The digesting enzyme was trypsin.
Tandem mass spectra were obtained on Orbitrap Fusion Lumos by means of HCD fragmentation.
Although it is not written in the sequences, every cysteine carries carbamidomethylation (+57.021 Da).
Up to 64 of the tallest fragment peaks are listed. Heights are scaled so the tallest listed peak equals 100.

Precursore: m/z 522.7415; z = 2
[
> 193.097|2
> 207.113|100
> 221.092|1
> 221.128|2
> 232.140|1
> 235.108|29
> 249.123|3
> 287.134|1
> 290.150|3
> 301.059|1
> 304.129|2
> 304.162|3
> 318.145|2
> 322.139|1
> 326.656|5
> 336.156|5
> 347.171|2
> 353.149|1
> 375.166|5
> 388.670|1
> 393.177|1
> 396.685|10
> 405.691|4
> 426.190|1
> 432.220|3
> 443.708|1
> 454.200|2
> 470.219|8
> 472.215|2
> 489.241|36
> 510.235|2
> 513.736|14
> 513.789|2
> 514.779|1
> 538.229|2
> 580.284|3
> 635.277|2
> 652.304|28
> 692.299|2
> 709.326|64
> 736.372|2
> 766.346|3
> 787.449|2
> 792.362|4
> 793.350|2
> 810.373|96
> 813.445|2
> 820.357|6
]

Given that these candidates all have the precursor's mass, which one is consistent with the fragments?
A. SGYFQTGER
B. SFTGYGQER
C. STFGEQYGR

B
Ion matches (b and y): 1 for A, 11 for B and 6 for C.

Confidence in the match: 99%
What each peak is:
207.113 → a(2)
810.373 → y(7)
709.326 → y(6)
489.241 → y(4)
235.108 → b(2)
652.304 → y(5)
513.736 → precursor-H2O++
396.685 → y(7)-H2O++
470.219 → y(8)-H2O++
375.166 → b(4)-H2O
326.656 → y(5)++
336.156 → b(3)
405.691 → y(7)++
792.362 → y(7)-H2O
432.220 → y(3)
304.162 → y(2)
249.123 → FT internal
793.350 → y(7)-NH3
318.145 → b(3)-H2O
472.215 → y(4)-NH3
304.129 → TGY-H2O internal
538.229 → b(5)-H2O
692.299 → y(6)-NH3
193.097 → GY-CO internal
221.128 → FT-CO internal
635.277 → y(5)-NH3
221.092 → GY internal
393.177 → b(4)
287.134 → y(2)-NH3
322.139 → TGY internal